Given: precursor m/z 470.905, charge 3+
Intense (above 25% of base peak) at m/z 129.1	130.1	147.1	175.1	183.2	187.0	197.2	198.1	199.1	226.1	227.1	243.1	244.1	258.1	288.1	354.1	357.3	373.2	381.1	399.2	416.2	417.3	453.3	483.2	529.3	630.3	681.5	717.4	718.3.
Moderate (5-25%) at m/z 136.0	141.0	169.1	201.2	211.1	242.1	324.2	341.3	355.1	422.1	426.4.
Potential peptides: {"GS(+79.97)VQELSTIQIR": 0.95, "GSVQELS(+79.97)TIQIR": 0.05}
Same sequence; the site is what is uncertain.
Mods: phosphorylation on S2
Chemical formula: C56H100N17O23P
Calculated monoisotopic mass: 1409.6916 Da
Bonds covered: 6 of 11
Protein: A-type voltage-gated potassium channel KCND2 (Kcnd2, Q9Z0V2)
Residues: 551-562
Neutral mass: 1409.693 Da
Peak annotations (first sequence):
175.1: y1
226.1: b3-H3PO4
288.1: y2
354.1: b4-H3PO4
416.2: y3
483.2: b5-H3PO4
529.3: y4
630.3: y5
717.4: y6
718.3: y6 isotope

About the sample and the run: The sample was obtained from Mus musculus. Instrument: Orbitrap Fusion Lumos. Fragment masses are of low resolution, good to about 0.5 m/z.